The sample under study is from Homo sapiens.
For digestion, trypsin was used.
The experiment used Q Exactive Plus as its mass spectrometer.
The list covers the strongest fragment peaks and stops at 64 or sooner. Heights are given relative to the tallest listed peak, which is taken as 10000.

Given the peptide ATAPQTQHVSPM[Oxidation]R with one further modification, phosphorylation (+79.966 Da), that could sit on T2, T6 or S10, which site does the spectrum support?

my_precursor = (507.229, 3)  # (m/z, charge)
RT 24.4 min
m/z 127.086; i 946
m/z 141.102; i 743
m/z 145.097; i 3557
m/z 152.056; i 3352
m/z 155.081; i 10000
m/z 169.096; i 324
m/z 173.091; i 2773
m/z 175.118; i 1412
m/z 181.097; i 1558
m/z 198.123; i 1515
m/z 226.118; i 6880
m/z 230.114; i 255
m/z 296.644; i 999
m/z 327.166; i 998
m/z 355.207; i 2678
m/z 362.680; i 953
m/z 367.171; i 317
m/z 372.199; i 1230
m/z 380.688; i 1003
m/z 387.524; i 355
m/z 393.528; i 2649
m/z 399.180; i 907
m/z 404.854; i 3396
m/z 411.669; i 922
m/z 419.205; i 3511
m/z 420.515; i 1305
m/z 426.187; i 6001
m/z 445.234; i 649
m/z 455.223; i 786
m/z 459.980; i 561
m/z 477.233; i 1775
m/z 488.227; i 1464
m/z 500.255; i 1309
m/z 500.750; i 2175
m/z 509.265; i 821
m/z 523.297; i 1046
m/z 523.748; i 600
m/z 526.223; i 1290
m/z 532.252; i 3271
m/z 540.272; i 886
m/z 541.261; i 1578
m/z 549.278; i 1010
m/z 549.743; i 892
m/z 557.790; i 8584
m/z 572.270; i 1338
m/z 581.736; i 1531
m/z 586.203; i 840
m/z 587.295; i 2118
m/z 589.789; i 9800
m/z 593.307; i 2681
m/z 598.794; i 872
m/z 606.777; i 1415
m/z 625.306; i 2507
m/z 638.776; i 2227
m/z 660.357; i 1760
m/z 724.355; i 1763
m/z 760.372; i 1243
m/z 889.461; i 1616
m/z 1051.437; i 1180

The modification is assigned to S10: ATAPQTQHVS[Phospho]PM[Oxidation]R. The ion evidence from y6^2+ at 411.669 and y4 at 586.203 matches a modified S10 and not a modification on T6. b2 at 173.091, y8^2+ at 526.223 and y10^2+ at 638.776: consistent with S10, not with T2.

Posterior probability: 99%
What each peak is: 175.118 -> y1 +R, 419.205 -> y3 +PM[Oxidation], 586.203 -> y4 +S[Phospho], 411.669 -> y6^2+ +HV, 1051.437 -> y8 +TQ, 526.223 -> y8^2+, 638.776 -> y10^2+ +PQ, 426.187 -> y10^3+, 173.091 -> b2 +AT, 355.207 -> y3-CH4SO, 488.227 -> y4-H3PO4, 587.295 -> y5-H3PO4, 724.355 -> y6-H3PO4, 362.680 -> y6-H3PO4^2+, 477.233 -> y8-H3PO4^2+, 541.261 -> y9-H3PO4^2+, 581.736 -> y9-NH3^2+, 589.789 -> y10-H3PO4^2+, 606.777 -> y10-CH4SO^2+, 625.306 -> y11-H3PO4^2+, 155.081 -> b2-H2O, 226.118 -> b3-H2O, 145.097 -> a2, 141.102 -> int. AP-CO, 169.096 -> int. AP, 230.114 -> int. QT, 327.166 -> int. PQT, 367.171 -> int. TQH, 455.223 -> int. PQTQ